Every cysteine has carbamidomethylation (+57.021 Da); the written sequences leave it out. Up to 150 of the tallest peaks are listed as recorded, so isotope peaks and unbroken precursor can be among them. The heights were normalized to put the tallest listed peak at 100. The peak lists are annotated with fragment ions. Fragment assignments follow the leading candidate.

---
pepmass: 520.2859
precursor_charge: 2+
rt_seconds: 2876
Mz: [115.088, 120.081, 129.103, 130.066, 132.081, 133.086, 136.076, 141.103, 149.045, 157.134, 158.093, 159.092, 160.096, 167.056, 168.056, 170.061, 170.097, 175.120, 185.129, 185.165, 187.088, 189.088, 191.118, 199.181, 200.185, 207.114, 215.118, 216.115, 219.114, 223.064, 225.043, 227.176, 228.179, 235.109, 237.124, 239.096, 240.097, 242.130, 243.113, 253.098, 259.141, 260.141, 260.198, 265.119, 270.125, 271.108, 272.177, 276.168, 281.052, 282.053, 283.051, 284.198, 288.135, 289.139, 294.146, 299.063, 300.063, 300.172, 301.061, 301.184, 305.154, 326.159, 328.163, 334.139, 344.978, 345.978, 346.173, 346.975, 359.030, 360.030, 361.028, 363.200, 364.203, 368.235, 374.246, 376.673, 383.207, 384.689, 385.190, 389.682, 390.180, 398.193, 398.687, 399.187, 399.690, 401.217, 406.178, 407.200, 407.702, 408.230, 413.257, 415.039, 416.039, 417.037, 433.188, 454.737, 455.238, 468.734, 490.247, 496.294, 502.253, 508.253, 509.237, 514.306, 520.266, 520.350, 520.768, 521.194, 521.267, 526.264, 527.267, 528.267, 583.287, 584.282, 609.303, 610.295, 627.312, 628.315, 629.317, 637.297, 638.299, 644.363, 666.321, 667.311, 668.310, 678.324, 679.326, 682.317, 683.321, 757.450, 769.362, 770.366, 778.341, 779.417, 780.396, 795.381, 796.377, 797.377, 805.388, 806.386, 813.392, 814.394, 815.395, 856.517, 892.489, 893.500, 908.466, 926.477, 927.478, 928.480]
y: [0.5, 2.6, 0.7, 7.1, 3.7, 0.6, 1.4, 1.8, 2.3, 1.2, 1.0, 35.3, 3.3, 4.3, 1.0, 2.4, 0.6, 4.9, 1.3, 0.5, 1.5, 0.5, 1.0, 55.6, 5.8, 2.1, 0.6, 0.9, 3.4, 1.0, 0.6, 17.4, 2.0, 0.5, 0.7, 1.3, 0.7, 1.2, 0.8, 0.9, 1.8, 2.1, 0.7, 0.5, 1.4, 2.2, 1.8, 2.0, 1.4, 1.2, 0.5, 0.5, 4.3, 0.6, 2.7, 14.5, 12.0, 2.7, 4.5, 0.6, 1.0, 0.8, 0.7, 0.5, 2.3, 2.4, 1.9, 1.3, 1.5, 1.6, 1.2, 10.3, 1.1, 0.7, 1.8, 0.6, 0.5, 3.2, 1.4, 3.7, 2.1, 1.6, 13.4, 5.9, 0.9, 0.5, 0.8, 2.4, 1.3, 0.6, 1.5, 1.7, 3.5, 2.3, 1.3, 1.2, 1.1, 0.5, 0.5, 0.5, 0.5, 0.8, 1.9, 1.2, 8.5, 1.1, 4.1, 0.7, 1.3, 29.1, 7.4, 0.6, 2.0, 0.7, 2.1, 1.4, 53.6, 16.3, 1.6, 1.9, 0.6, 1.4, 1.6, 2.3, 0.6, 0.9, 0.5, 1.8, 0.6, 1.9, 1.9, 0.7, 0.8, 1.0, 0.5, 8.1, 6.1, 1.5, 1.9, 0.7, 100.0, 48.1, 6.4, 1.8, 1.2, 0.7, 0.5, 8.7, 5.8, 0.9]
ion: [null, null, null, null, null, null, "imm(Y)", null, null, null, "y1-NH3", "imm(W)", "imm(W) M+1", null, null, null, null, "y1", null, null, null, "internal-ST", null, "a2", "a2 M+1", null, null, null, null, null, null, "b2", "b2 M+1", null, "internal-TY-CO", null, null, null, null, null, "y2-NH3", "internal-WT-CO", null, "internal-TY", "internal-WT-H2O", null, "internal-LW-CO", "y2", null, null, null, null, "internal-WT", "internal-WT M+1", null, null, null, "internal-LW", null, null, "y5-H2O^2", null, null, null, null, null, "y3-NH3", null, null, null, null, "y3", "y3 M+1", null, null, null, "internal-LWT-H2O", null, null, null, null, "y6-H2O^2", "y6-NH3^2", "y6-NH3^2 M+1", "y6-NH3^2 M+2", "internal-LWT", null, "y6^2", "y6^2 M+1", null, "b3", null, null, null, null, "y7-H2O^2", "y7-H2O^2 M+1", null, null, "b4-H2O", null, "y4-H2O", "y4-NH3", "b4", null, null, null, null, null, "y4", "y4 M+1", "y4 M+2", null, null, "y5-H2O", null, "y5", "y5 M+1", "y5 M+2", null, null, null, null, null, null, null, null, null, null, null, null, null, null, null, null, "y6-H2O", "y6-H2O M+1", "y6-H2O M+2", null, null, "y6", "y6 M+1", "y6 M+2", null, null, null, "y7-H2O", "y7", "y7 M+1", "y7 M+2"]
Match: LLWTYSTR
Confidence in the match: 99%
Mods: none | Formula: C49H74N12O13 | Share of listed intensity explained: 74% | Protein: Interleukin-18 receptor accessory protein (IL18RAP, O95256) | Organism: Homo sapiens | Stretches of unproven order: none

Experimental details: The sample was taken from Homo sapiens. Enzyme used for proteolysis: trypsin. Note that fragmentation was by HCD.